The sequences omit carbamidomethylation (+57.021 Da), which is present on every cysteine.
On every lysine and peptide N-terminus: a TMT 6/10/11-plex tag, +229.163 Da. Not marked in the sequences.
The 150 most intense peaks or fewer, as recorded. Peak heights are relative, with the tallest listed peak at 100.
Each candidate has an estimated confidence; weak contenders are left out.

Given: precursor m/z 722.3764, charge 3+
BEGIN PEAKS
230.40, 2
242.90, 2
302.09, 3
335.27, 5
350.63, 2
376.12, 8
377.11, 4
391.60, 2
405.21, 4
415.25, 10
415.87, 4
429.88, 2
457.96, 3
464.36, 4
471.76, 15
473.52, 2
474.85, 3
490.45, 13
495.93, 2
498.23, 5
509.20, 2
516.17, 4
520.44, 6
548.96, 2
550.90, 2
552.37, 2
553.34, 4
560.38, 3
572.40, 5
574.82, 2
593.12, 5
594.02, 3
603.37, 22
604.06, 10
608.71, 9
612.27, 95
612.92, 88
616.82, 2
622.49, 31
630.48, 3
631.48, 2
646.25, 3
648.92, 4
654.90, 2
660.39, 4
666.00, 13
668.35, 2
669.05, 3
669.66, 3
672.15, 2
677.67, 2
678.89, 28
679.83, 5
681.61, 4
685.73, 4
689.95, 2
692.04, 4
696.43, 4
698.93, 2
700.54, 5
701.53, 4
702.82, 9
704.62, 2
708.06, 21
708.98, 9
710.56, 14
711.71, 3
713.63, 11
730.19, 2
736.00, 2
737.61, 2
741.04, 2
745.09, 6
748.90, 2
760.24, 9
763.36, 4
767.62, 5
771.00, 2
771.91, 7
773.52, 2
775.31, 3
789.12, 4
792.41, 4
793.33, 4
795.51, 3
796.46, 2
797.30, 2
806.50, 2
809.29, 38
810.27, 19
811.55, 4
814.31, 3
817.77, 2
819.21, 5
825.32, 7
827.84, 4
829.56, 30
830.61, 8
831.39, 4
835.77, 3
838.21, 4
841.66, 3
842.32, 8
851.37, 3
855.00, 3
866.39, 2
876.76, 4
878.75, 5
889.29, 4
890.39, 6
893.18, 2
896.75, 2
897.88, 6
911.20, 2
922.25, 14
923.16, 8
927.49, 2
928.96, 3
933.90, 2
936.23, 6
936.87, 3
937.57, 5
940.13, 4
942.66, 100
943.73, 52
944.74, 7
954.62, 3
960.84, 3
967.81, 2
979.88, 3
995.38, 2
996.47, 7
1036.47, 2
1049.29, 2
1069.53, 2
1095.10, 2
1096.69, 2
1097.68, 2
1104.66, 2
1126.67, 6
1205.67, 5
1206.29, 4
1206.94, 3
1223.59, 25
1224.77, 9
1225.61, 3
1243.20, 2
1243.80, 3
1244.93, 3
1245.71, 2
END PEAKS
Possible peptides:
1) PLLFEIPGFLTDEECR | 0.99
Formula: C96[13C]4H154N21[15N]O29S | Mass error: -0.2 ppm | Explained intensity: 48% | Bond coverage: 9 of 15 | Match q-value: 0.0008 | Precursor neutral mass: 2164.107 Da | Order taken from the database: P1-L3, P7-G8, D12-E14, C15-R16
Explained peaks: y_2 (335.27); b_5++ (415.25); b_3 (553.34); y_10-H2O++ (603.37); y_10++ (612.27); b_9++ (622.49); b_10++ (678.89); b_4 (700.54); y_5 (708.06); y_5 isotope (708.98); y_6 (809.29); y_6 isotope (810.27); b_5 (829.56); b_5 isotope (830.61); y_7 (922.25); y_7 isotope (923.16); b_6 (942.66); b_6 isotope (943.73); b_8 (1096.69); b_8 isotope (1097.68); y_10 (1223.59); y_10 isotope (1224.77); b_9 (1243.80)

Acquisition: Sample organism: Homo sapiens. Conditions of this sample: material: cell line lysate. Proteins were cut into peptides with trypsin. Acquisition details: instrument Orbitrap Fusion, fragmentation CID. Fragments were measured at unit resolution, so match them within 0.5 m/z.